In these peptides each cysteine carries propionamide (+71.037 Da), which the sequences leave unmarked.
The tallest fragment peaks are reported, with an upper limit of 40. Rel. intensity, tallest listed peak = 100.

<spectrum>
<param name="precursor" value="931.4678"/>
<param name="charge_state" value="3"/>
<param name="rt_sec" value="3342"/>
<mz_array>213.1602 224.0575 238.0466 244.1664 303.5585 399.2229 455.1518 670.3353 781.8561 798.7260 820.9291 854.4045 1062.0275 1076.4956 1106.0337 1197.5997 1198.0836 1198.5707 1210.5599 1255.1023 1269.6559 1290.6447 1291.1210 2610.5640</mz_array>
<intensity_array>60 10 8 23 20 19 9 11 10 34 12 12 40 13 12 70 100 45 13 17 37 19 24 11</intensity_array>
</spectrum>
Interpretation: VLADPSSPQQEGEGKPLELTEDVEPK
Assignment confidence: 90%
Modified residues: none
Chemical formula: C120H194N30O46
Theoretical neutral mass: 2791.3763 Da
Intensity explained: 49%
Cleavages seen: 7 of 25
Neutral mass: 2791.382 Da
Order not fixed by the main ion series: V1-L2, P5-S7, P8-E11, G12-K15, P16-E24, P25-K26
Explained peaks: 244.17 -> y2, 1269.66 -> y11, 820.93 -> y15++, 1062.03 -> y19++, 1197.60 -> y22++, 1255.10 -> y23++, 1290.64 -> y24++, 213.16 -> b2, 399.22 -> b4, 670.34 -> b7

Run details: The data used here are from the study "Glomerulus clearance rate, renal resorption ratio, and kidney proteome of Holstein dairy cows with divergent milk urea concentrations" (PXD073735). Organism: Bos taurus. Experimental condition: strain: German Holstein; material: kidney cortex and medulla; medium: total mixed ration, 15% crude protein. Enzyme used for proteolysis: trypsin. The mass spectrometer was Q Exactive HF.